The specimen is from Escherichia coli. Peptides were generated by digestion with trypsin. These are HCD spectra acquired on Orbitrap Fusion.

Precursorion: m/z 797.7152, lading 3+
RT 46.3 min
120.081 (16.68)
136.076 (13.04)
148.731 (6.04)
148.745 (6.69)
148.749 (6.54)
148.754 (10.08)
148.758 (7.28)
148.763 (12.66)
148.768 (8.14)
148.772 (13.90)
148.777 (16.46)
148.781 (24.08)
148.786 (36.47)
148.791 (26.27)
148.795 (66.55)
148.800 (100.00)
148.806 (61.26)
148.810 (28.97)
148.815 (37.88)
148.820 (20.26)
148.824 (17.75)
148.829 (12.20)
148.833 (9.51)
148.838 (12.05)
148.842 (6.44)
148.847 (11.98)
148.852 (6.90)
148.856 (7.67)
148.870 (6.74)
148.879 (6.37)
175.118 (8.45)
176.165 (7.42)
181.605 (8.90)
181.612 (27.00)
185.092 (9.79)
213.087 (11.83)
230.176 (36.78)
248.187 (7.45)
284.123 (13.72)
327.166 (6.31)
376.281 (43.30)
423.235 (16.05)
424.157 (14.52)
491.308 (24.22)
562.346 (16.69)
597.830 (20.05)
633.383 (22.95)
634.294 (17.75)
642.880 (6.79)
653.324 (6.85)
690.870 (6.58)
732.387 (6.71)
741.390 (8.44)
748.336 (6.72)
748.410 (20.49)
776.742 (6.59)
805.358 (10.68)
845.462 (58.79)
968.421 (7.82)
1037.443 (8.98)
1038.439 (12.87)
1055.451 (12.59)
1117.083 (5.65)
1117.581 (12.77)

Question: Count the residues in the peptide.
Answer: It contains 20 residues.

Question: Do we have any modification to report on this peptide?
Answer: Yes, this peptide has carbamidomethylation on C12 and a TMT 6/10/11-plex tag on K20.

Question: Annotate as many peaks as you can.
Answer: 376.28 y1+ +K[TMT6plex] | 491.31 y2+ +D | 562.35 y3+ +A | 633.38 y4+ +A | 748.41 y5+ +D | 845.46 y6+ +P | 423.24 y6++ | 424.16 b4+ | 634.29 b6+ +PL | 748.34 b7+ +N | 805.36 b8+ +G | 968.42 b9+ +Y | 1055.45 b10+ +S | 1037.44 b10-H2O+ | 1038.44 b10-NH3+ | 284.12 internal PDA | 120.08 Imm-F | 136.08 Imm-Y

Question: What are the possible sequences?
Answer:
1. HGDNPLNGYSIC[Carbamidomethyl]AFPDAADK[TMT6plex] 99%

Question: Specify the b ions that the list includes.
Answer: b4, b6, b7, b8, b9 and b10.

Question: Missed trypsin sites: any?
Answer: Missed sites: 0.

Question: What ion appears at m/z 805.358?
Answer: mz=805.358; ion=b8+; description=the first 8 residues (HGDNPLNG), charge 1+

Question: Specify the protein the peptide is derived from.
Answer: Protein/nucleic acid deglycase HchA (hchA, Q8XB78), residues 196 to 215.